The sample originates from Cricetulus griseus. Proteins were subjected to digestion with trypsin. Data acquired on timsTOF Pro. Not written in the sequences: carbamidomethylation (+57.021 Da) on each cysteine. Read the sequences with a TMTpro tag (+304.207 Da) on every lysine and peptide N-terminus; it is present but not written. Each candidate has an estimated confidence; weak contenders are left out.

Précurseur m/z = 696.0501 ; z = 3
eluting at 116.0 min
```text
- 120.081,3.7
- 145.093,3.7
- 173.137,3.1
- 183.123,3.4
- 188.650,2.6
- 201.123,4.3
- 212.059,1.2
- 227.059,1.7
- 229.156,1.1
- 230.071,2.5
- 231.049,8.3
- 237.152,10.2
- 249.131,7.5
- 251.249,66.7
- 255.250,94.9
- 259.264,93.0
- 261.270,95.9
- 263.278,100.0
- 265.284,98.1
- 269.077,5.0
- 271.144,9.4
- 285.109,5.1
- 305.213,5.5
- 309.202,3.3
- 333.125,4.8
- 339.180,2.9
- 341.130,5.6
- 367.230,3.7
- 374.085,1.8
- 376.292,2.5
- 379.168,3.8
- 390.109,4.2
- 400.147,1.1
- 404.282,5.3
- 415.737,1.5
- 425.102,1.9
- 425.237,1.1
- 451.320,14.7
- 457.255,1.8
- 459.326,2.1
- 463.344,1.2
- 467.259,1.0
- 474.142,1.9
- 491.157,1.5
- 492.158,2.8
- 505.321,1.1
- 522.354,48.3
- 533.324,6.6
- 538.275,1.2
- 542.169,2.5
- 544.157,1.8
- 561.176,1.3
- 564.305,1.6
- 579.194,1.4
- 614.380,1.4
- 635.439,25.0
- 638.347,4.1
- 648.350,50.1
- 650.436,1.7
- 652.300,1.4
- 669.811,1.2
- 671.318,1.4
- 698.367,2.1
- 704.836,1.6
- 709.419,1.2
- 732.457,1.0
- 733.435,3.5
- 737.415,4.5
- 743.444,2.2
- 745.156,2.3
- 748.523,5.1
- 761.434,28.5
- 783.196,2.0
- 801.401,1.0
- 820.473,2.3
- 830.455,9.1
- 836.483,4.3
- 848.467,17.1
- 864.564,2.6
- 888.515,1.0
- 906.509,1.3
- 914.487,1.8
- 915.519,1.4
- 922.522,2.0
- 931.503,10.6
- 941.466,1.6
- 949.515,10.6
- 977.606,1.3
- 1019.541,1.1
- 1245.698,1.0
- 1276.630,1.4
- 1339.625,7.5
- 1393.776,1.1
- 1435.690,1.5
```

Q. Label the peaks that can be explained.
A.
451.320	y1
522.354	y2
635.439	y3
748.523	y4
404.282	b1
533.324	b2
648.350	b3
761.434	b4
848.467	b5
949.515	b6
830.455	b5-H2O
931.503	b6-H2O
733.435	a4
820.473	a5
390.109	internal CND
491.157	internal TCND
305.213	tag ion

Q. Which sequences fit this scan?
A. VEDLSTCNDLIAK (high, 95%)